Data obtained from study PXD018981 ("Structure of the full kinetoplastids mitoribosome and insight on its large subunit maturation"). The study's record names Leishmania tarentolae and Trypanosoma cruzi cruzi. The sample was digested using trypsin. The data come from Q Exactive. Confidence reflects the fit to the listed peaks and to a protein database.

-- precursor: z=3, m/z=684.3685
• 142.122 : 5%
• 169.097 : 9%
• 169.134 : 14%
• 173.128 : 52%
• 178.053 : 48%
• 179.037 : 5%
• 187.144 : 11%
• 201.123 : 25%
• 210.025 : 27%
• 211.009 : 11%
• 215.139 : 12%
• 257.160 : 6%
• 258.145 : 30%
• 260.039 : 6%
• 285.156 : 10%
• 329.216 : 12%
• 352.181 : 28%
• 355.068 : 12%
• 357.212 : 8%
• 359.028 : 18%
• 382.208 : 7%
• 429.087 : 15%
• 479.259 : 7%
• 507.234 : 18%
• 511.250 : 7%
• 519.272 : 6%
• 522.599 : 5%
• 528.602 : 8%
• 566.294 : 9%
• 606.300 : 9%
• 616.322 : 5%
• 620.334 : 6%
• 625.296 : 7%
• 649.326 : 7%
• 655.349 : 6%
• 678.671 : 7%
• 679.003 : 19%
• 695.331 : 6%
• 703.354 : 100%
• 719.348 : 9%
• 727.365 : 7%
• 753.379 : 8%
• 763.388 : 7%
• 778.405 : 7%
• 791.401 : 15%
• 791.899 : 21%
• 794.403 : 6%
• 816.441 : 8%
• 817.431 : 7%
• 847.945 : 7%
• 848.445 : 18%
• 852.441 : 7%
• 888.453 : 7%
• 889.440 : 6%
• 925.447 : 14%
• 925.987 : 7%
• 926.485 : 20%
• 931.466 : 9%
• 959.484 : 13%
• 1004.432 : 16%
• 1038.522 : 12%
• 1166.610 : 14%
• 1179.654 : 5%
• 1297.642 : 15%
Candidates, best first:
  TVGVIGAGVMGSGIVHHFANK: 0.99
Modified residues: none; Calculated mass: 2050.0782 Da; Explained intensity: 29%; Bonds covered: 11 of 20; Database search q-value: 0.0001; Order taken from the database: T1-V2, G6-A7, G8-V9, G11-I14, F18-K21
Fragment matches:
• 142.122 : 5% (n/a)
• 169.097 : 9% (n/a)
• 169.134 : 14% (n/a)
• 173.128 : 52% (a2)
• 178.053 : 48% (n/a)
• 179.037 : 5% (n/a)
• 187.144 : 11% (n/a)
• 201.123 : 25% (b2)
• 210.025 : 27% (n/a)
• 211.009 : 11% (n/a)
• 215.139 : 12% (n/a)
• 257.160 : 6% (n/a)
• 258.145 : 30% (b3)
• 260.039 : 6% (n/a)
• 285.156 : 10% (int. GAGV)
• 329.216 : 12% (a4)
• 352.181 : 28% (n/a)
• 355.068 : 12% (n/a)
• 357.212 : 8% (b4)
• 359.028 : 18% (n/a)
• 382.208 : 7% (n/a)
• 429.087 : 15% (n/a)
• 479.259 : 7% (y4)
• 507.234 : 18% (n/a)
• 511.250 : 7% (n/a)
• 519.272 : 6% (n/a)
• 522.599 : 5% (n/a)
• 528.602 : 8% (n/a)
• 566.294 : 9% (n/a)
• 606.300 : 9% (n/a)
• 616.322 : 5% (y5)
• 620.334 : 6% (n/a)
• 625.296 : 7% (n/a)
• 649.326 : 7% (y12++)
• 655.349 : 6% (n/a)
• 678.671 : 7% (n/a)
• 679.003 : 19% (n/a)
• 695.331 : 6% (n/a)
• 703.354 : 100% (n/a)
• 719.348 : 9% (n/a)
• 727.365 : 7% (y14++)
• 753.379 : 8% (y6)
• 763.388 : 7% (n/a)
• 778.405 : 7% (n/a)
• 791.401 : 15% (y16++)
• 791.899 : 21% (y16++ 13C)
• 794.403 : 6% (n/a)
• 816.441 : 8% (n/a)
• 817.431 : 7% (n/a)
• 847.945 : 7% (y17++)
• 848.445 : 18% (n/a)
• 852.441 : 7% (y7)
• 888.453 : 7% (n/a)
• 889.440 : 6% (n/a)
• 925.447 : 14% (n/a)
• 925.987 : 7% (y19++)
• 926.485 : 20% (n/a)
• 931.466 : 9% (n/a)
• 959.484 : 13% (n/a)
• 1004.432 : 16% (n/a)
• 1038.522 : 12% (n/a)
• 1166.610 : 14% (y11)
• 1179.654 : 5% (n/a)
• 1297.642 : 15% (y12)